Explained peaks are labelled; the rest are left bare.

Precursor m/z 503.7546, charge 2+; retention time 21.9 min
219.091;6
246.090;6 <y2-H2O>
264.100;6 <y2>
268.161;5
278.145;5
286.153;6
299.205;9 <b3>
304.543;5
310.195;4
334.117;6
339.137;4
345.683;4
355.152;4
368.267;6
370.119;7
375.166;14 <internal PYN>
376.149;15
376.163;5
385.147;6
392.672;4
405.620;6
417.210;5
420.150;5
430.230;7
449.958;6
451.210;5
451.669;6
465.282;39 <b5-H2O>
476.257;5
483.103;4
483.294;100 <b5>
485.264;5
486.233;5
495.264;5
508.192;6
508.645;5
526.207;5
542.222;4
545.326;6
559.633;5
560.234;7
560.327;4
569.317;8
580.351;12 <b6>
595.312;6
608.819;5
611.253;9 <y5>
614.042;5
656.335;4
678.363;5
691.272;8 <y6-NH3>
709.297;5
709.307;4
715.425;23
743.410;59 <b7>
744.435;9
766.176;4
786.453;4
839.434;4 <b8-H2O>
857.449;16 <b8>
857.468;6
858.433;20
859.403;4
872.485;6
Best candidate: KGLPSPYNM (99%)
Elemental formula: C45H71N11O13S
Error: -0.7 ppm
Share of listed intensity explained: 47%
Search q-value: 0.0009
Taxon: Mus musculus

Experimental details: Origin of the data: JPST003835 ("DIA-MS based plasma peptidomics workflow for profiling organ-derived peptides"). Source organism: Mus musculus. Endogenous peptide extraction from mouse plasma (6 µL equivalent) and organs (400 µg equivalent); timsTOF HT LC-MS with DDA and DIA acquisition; some liver DDA runs compare precursor charge ranges 1-5 and 2-5. Sample details: material: plasma; extract: endogenous peptide extract. The peptides under study were measured in the absence of a protease digestion step. Acquisition instrument: timsTOF HT.